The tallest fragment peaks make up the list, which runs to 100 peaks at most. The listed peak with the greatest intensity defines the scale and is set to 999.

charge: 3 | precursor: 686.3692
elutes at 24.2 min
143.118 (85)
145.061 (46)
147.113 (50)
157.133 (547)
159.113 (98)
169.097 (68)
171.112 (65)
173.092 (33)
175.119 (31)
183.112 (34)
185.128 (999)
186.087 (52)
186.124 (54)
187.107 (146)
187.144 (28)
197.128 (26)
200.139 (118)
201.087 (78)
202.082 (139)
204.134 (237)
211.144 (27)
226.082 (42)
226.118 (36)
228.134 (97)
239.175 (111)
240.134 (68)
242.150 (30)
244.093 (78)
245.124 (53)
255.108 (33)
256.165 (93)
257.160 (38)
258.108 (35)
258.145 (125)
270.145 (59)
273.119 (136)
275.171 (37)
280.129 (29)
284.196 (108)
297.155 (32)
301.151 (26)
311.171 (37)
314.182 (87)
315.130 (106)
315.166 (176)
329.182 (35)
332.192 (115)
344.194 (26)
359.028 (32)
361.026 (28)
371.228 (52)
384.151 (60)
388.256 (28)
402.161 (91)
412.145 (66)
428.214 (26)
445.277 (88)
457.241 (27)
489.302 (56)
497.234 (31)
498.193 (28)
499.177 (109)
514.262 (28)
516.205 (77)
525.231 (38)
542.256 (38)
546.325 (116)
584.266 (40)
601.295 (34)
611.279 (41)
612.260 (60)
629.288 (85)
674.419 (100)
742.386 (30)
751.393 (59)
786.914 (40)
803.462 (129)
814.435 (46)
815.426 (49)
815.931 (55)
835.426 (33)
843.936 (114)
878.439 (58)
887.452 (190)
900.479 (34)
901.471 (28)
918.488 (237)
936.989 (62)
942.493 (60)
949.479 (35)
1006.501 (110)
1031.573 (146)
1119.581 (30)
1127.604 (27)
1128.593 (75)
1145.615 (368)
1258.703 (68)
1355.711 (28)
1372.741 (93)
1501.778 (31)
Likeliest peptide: LAVSGGAENINLDEKTIQK(cam) (prob. 0.75)
Fragment matches: {"185.13": "b2", "157.13": "a2", "1145.62": "y9", "918.49": "y7", "204.13": "y1", "887.45": "y16(2+)", "315.17": "y2-17", "187.11": "y1-17", "1031.57": "y8", "202.08": "int SGG", "273.12": "int SGGA", "803.46": "y6", "258.15": "int EK", "200.14": "int NI-28", "546.33": "y4", "332.19": "y2", "843.94": "y15(2+)", "284.20": "b3", "315.13": "int AEN", "674.42": "y5", "228.13": "int NI", "1372.74": "y11", "445.28": "y3", "314.18": "y2-18", "143.12": "int AV-28", "244.09": "int EN", "201.09": "int AE", "1128.59": "y9-17", "1258.70": "y10", "240.13": "int EK-18", "171.11": "int AV", "936.99": "y17(2+)", "751.39": "y12(2+)", "878.44": "y16-18(2+)", "815.93": "y14(2+)+i", "186.12": "y1-18", "186.09": "int GGA", "371.23": "b4", "815.43": "y14(2+)", "145.06": "int SG", "226.08": "int EN-18", "786.91": "y13(2+)", "258.11": "int GAE", "900.48": "y7-18", "835.43": "y15-17(2+)", "173.09": "int AE-28", "1501.78": "y12", "242.15": "int IQ", "742.39": "y12-18(2+)", "1355.71": "y11-17", "1127.60": "y9-18", "428.21": "int AENI", "301.15": "int VSGG"}

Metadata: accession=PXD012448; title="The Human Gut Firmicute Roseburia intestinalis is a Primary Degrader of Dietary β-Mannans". The sample derives from Roseburia intestinalis L1-82. Conditions of this sample: strain: L1-82; genome: PRJNA30005; medium: YCFA with 0.5% glucose; time: mid-exponential phase. Digestion was done with trypsin. Spectra were acquired by HCD fragmentation; the instrument was Q Exactive.